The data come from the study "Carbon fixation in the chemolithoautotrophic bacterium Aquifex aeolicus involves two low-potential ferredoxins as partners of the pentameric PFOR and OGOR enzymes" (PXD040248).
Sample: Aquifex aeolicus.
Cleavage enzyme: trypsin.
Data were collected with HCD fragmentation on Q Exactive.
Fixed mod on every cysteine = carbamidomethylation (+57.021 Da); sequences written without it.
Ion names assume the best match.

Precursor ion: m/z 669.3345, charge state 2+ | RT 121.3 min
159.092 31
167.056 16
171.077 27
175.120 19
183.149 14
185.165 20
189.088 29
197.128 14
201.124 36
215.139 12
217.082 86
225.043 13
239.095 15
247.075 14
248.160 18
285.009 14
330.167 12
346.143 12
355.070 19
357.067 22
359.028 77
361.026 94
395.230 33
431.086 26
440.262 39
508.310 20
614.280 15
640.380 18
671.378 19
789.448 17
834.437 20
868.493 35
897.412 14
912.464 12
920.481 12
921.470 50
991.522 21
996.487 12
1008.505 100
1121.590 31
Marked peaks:
248.160,y2 +TK
395.230,y3 +F
508.310,y4 +L
671.378,y5 +Y
834.437,y6 +Y
921.470,y7 +S
1008.505,y8 +S
1121.590,y9 +I
217.082,b2 +TD
330.167,b3 +I
189.088,a2
Call: TDISSYYLFTK
Conf.: almost certain
PTMs: none; Elemental formula: C63H92N12O20; Calculated mass: 1336.6551 Da; Bond coverage: 8 of 10; Protein: Outer membrane efflux protein (aq_699, O66918); Protein positions: 68-78; Measured neutral mass: 1336.654 Da